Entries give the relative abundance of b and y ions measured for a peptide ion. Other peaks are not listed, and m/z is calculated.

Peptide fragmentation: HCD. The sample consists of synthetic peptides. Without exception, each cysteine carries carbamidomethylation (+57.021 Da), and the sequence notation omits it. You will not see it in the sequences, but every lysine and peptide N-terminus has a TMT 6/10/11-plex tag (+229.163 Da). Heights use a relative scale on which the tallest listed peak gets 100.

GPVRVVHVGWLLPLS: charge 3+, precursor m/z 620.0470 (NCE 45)
110.071	16	imm H
219.134	9	y2
287.192	6	b1
316.187	18	y3
320.211	7	b4 2+
369.745	3	b5 2+
419.279	10	b6 2+
429.271	1	y4
483.313	3	b3
487.809	73	b7 2+
537.343	24	b8 2+
565.853	100	b9 2+
639.414	1	b4
658.893	37	b10 2+
715.435	11	b11 2+
738.482	2	b5
837.551	5	b6
974.610	5	b7
1073.678	1	b8
1130.700	5	b9

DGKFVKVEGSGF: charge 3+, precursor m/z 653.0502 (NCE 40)
166.086	35	y1
223.108	24	y2
310.140	5	y3
345.197	100	b1
367.161	3	y4
380.242	15	b3 2+
402.219	10	b2
453.776	29	b4 2+
503.310	36	b5 2+
681.939	19	b6 2+
759.477	8	b3
795.995	9	b8 2+
806.977	35	y11 2+
824.505	6	b9 2+
896.532	4	b11 2+
906.545	10	b4
952.530	15	y7
1005.613	7	b5
1051.599	16	y8
1198.667	6	y9

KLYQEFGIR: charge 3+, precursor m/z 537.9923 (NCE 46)
175.119	100	y1
288.203	6	y2
294.218	39	b1 2+
345.224	16	y3
350.760	35	b2 2+
432.291	60	b3 2+
492.293	52	y4
496.321	63	b4 2+
560.842	60	b5 2+
587.428	15	b1
621.336	15	y5
634.376	8	b6 2+
662.887	6	b7 2+
700.512	6	b2
719.429	2	b8 2+
749.394	14	y6
863.576	7	b3
912.457	18	y7
991.634	5	b4
1025.542	16	y8
1120.677	3	b5

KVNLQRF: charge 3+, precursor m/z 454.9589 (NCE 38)
166.086	42	y1
294.218	25	b1 2+
322.187	5	y2
343.752	18	b2 2+
400.773	100	b3 2+
450.246	7	y3
457.315	40	b4 2+
521.345	41	b5 2+
563.330	7	y4
587.428	3	b1
677.373	11	y5
776.441	11	y6
800.539	3	b3

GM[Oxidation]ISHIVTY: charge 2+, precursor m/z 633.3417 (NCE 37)
182.081	9	y1
283.129	13	y2
386.205	100	b5 2+
434.227	16	b2
442.747	13	b6 2+
492.281	4	b7 2+
547.311	31	b3
634.343	84	b4
771.402	51	b5
884.486	4	b6

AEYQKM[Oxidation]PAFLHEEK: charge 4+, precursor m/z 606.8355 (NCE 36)
301.207	3	b1
368.208	3	y7 3+
376.276	26	y1
386.214	65	y4 2+
430.250	9	b2
442.756	9	y5 2+
505.318	58	y2
516.290	4	y6 2+
539.818	42	b5 2+
593.313	7	b3
597.660	3	b11 3+
600.335	6	y8 2+
613.336	37	b6 2+
634.361	100	y3
640.674	3	b12 3+
661.863	1	b7 2+
683.689	2	b13 3+
697.381	27	b8 2+
721.372	5	b4
770.915	35	b9 2+
771.420	75	y4
827.457	25	b10 2+
884.504	12	y5
1025.029	2	b13 2+
1031.572	7	y6
1078.630	1	b5
1102.609	1	y7
1199.662	3	y8

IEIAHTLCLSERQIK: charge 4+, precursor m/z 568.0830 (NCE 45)
343.254	33	b1
376.276	55	y1
387.263	6	y4 2+
397.242	10	b5 2+
447.766	7	b6 2+
472.297	100	b2
489.360	13	y2
495.301	9	y6 2+
551.843	8	y7 2+
585.381	61	b3
617.418	9	y3
631.858	15	y8 2+
656.418	72	b4
688.400	11	y9 2+
738.924	14	y10 2+
989.594	2	y6
1262.709	2	y8

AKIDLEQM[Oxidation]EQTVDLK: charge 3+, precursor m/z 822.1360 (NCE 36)
301.207	4	b1
329.736	4	b2 2+
376.276	39	y1
386.278	4	b3 2+
443.792	100	b4 2+
489.360	76	y2
500.334	12	b5 2+
564.855	52	b6 2+
604.387	63	y3
628.884	61	b7 2+
658.465	6	b2
702.402	16	b8 2+
703.455	39	y4
766.923	21	b9 2+
804.503	48	y5
830.953	12	b10 2+
881.477	6	b11 2+
886.576	22	b4
932.561	19	y6
988.524	5	b13 2+
999.660	9	b5
1061.604	20	y7
1128.703	23	b6
1208.639	2	y8
1256.761	14	b7
1403.797	1	b8
1532.839	1	b9
1578.825	2	y11

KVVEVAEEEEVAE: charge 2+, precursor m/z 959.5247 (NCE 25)
219.098	2	y2
318.166	2	y3
447.209	1	y4
542.860	2	b6 2+
607.381	4	b7 2+
671.903	6	b8 2+
736.424	13	b9 2+
785.565	1	b3
800.945	83	b10 2+
850.480	100	b11 2+
885.998	51	b12 2+
914.608	1	b4
1013.676	2	b5
1084.713	1	b6

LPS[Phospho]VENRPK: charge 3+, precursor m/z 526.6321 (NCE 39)
237.168	13	y2 2+
315.218	4	y3 2+
343.254	78	b1
372.240	100	y4 2+
376.276	24	y1
436.761	4	y5 2+
440.307	2	b2
473.328	98	y2
486.295	15	y6 2+
743.473	2	y4
872.515	1	y5

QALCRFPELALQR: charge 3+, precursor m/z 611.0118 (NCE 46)
120.081	41	imm F
175.119	100	y1
303.178	15	y2
358.229	43	b1
416.262	16	y3
429.266	68	b2
429.745	16	b5 2+
487.299	13	y4
503.279	5	b6 2+
542.350	43	b3
551.805	2	b7 2+
565.327	2	y9 2+
600.383	31	y5
616.326	46	b8 2+
645.343	1	y10 2+
672.868	12	b9 2+
702.381	13	b4
708.387	7	b10 2+
729.425	13	y6
737.403	22	y12 2+
826.478	44	y7
828.958	2	b12 2+
973.547	14	y8
1005.550	1	b6
1231.646	8	b8
1344.730	4	b9
1415.767	2	b10
1473.799	2	y12

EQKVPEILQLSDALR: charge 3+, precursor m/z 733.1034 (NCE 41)
175.119	60	y1
288.203	5	y2
359.240	70	y3
422.768	68	b3 2+
472.302	54	b4 2+
474.267	6	y4
487.271	17	b2
520.829	4	b5 2+
561.299	13	y5
585.350	100	b6 2+
641.892	47	b7 2+
674.383	17	y6
677.390	2	y12 2+
698.434	32	b8 2+
762.464	26	b9 2+
802.442	15	y7
819.006	4	b10 2+
844.529	13	b3
856.019	3	y13 2+
862.522	2	b11 2+
915.526	19	y8
920.035	11	b12 2+
943.598	10	b4
955.554	1	b13 2+
1012.096	4	b14 2+
1028.610	14	y9
1157.652	5	y10
1169.693	4	b6
1254.705	49	y11
1282.777	2	b7
1353.774	7	y12
1395.861	1	b8